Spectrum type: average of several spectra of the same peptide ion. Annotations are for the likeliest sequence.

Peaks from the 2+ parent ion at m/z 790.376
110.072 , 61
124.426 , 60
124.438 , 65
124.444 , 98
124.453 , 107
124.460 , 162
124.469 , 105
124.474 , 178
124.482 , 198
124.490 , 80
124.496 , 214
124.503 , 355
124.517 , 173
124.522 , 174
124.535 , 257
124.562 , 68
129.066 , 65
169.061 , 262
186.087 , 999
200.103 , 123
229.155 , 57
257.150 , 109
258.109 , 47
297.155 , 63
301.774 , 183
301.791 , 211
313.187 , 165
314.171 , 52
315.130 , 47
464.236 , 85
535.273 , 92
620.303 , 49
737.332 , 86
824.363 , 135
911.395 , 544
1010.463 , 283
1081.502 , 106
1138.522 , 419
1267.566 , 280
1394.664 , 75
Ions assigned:
m/z 129.066: GA internal
m/z 169.061: b2-NH3
m/z 186.087: b2
m/z 229.155: I(me)E-CO internal
m/z 257.150: I(me)E internal
m/z 258.109: EGA internal
m/z 313.187: b3
m/z 314.171: I(me)EG internal
m/z 464.236: y4
m/z 535.273: y5
m/z 737.332: y7
m/z 824.363: y8
m/z 911.395: y9
m/z 1010.463: y10
m/z 1081.502: y11
m/z 1138.522: y12
m/z 1267.566: y13
m/z 1394.664: y14
Ranked matches:
1. GQI(me)EGAVSSSDASTEK | secure, 99%
Modifications: methylation on I3; Molecular formula: C63H106N18O29; Calculated monoisotopic mass: 1578.7373 Da; Source protein: Ribose-5-phosphate isomerase A (rpiA, P0A7Z0); Location: 44-59

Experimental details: This one is from Escherichia coli. The fragmentation method was HCD.